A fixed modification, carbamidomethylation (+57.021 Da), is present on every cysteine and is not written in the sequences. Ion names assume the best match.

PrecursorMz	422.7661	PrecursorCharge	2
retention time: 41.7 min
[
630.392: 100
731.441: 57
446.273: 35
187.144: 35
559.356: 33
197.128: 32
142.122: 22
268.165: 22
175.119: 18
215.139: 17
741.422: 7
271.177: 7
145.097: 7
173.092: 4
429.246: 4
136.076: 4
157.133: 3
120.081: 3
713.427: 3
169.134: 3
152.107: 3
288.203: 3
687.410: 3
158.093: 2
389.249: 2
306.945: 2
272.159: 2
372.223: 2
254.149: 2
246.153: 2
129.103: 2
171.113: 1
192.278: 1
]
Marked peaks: {"int(TA-CO)": 145.097, "y1-NH3+": 158.093, "int(LG)": 171.113, "int(TA)": 173.092, "y1+": 175.119, "a2+": 187.144, "b2-H2O+": 197.128, "b2+": 215.139, "int(LGT-H2O)": 254.149, "b3-H2O+": 268.165, "y2-NH3+": 271.177, "int(LGT)": 272.159, "y2+": 288.203, "y3-NH3+": 372.223, "y3+": 389.249, "y4-NH3+": 429.246, "y4+": 446.273, "y5+": 559.356, "y6+": 630.392, "y7-H2O+": 713.427, "y7+": 731.441}
Sequences that fit:
1) ITALGTLR - 99%
Formula: C37H69N11O11
Monoisotopic mass: 843.5178 Da
Cleavages seen: 7 of 7
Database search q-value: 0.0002
Protein: UDP-N-acetylglucosamine--N-acetylmuramyl-(pentapeptide) pyrophosphoryl-undecaprenol N-acetylglucosamine transferase (murG, P9WJK9)
Organism: Mycobacterium tuberculosis
Residues whose order the peaks leave open: none

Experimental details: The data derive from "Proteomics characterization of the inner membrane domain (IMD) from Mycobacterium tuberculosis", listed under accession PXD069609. The sample comes from Mycobacterium tuberculosis TBR27. The sample: material: inner membrane domain fraction; medium: Middlebrook 7H9 with OADC. Digestion: trypsin. The instrument in this experiment was Q Exactive.